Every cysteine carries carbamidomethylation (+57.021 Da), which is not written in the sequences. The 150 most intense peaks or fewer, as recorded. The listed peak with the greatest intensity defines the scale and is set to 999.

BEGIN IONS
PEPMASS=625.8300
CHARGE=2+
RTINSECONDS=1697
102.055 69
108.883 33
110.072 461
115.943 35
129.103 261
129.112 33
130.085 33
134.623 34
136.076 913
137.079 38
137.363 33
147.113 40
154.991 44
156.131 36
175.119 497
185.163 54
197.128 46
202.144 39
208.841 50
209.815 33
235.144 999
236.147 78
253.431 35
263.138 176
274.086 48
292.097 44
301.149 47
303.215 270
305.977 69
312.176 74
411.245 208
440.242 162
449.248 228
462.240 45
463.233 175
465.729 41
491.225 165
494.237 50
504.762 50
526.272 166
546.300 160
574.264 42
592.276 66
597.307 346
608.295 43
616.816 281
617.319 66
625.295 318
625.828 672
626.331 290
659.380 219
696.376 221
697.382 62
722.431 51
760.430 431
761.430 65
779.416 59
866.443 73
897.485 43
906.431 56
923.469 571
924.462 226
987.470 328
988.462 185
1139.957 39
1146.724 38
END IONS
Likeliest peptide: [Gln->pyro-Glu]-QIEHTLNEKR (confidence 0.99)
Modifications: cyclisation to pyroglutamate on the N-terminus
Precursor mass error: +3.2 ppm
Intensity explained: 41%
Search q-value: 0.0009
Observed mass: 1249.645 Da
Peak assignments:
  102.055 Imm-E
  110.072 Imm-H
  129.112 Imm-R
  175.119 y1
  197.128 a2
  303.215 y2
  440.242 y7-H2O^2
  449.248 y7^2
  463.233 a4
  491.225 b4
  504.762 y8-H2O^2
  546.300 y4
  574.264 b5-H2O
  592.276 b5
  616.816 precursor-H2O^2
  617.319 precursor-H2O^2 iso1
  625.828 precursor^2
  626.331 precursor^2 iso1
  659.380 y5
  760.430 y6
  761.430 y6 iso1
  897.485 y7
Probable co-eluting peptide: YVGSM[Oxidation]VADVHR/2 at m/z 625.30, with b2 263.138, y2 312.176, y3 411.245, y4 526.272, y5 597.307, y6 696.376, y9 987.470

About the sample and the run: The sample was obtained from Homo sapiens. Digest: trypsin. Tandem mass spectra were obtained on Q Exactive HF.